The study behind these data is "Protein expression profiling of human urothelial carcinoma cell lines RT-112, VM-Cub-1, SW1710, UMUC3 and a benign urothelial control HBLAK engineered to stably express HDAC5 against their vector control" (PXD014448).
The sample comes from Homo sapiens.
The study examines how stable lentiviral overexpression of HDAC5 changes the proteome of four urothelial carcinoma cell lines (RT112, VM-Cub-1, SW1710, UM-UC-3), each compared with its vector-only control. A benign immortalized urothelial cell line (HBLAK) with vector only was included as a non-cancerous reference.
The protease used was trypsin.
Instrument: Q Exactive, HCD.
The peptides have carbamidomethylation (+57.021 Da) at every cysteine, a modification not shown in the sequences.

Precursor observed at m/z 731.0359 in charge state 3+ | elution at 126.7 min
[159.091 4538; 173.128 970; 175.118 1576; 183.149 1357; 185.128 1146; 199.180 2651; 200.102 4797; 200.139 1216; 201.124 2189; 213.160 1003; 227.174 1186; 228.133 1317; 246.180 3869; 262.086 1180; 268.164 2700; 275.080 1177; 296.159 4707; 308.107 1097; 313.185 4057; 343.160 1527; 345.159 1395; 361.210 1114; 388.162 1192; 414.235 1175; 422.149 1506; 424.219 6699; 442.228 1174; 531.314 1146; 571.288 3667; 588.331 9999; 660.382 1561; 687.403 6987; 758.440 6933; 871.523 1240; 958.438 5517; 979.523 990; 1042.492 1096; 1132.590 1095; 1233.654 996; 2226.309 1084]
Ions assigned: y2 +VK (246.180) | y3 +D (361.210) | y5 +GL (531.314) | y6 +G (588.331) | y7 +V (687.403) | y8 +A (758.440) | y9 +L (871.523) | y11 +TC (1132.590) | y12 +T (1233.654) | b3 +(-17.03)-QLA (296.159) | b4 +Q (424.219) | b5 +F (571.288) | b8 +CNI (958.438) | a3 (268.164) | int. LA (185.128) | int. AQ (200.102) | int. NI-CO (200.139) | int. NI (228.133) | int. TC (262.086) | int. CN (275.080) | int. FC (308.107) | int. LAQ (313.185) | int. GGLD (343.160) | int. CLA (345.159) | int. CNI (388.162) | int. FCN (422.149)
Best match: (-17.03)-QLAQFCNITTCLAVGGLDVK (confidence 99%)
Monoisotopic mass: 2190.0813 Da | Precursor error: +2.1 ppm | Explained intensity: 78% | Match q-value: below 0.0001 | From protein: Probable ATP-dependent RNA helicase DDX27 (DDX27, Q96GQ7) | Protein positions: 280-299 | Neutral mass: 2190.086 Da | Residues whose order the peaks leave open: Q1-A3, C6-I8, T10-C11, G16-L17, V19-K20